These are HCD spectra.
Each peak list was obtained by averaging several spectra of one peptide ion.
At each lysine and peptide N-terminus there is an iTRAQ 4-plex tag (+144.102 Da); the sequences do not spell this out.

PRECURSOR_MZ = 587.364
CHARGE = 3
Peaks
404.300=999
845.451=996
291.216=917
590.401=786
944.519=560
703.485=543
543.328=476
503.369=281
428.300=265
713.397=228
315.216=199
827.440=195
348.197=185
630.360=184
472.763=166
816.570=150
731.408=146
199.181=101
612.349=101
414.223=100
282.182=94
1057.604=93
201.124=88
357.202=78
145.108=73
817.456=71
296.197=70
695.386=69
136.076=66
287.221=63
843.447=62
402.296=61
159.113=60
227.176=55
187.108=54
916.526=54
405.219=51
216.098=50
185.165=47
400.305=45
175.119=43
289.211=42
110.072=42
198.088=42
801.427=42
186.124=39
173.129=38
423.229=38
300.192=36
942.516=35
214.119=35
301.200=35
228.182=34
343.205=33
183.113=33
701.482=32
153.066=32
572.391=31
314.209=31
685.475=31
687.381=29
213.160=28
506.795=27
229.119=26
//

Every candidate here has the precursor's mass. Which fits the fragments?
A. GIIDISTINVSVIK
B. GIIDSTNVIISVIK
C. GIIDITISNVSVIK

B
b and y ions matched to peaks: 7 for A, 14 for B and 7 for C.

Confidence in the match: confident, 99%
Matched peaks: {"intact tag": 145.108, "int. SV-CO": 159.113, "int. IS-CO": 173.129, "int. IS-H2O": 183.113, "int. VI-CO": 185.165, "int. NV-CO": 186.124, "int. SV": 187.108, "int. TN-H2O": 198.088, "int. II-CO": 199.181, "int. IS": 201.124, "int. VI": 213.160, "int. NV": 214.119, "int. TN": 216.098, "int. II": 227.176, "int. ID": 229.119, "int. ISV-H2O": 282.182, "a2": 287.221, "y1": 291.216, "int. IIS-H2O": 296.197, "int. ISV": 300.192, "int. IIS": 314.209, "b2": 315.216, "a3": 400.305, "y2": 404.300, "b3": 428.300, "y3": 503.369, "b4": 543.328, "y4-H2O": 572.391, "y4": 590.401, "b5-H2O": 612.349, "b5": 630.360, "y5-H2O": 685.475, "y5": 703.485, "b6-H2O": 713.397, "b6": 731.408, "y6": 816.570, "a7": 817.456, "b7-H2O": 827.440, "b7": 845.451, "a8": 916.526, "b8": 944.519, "b9": 1057.604}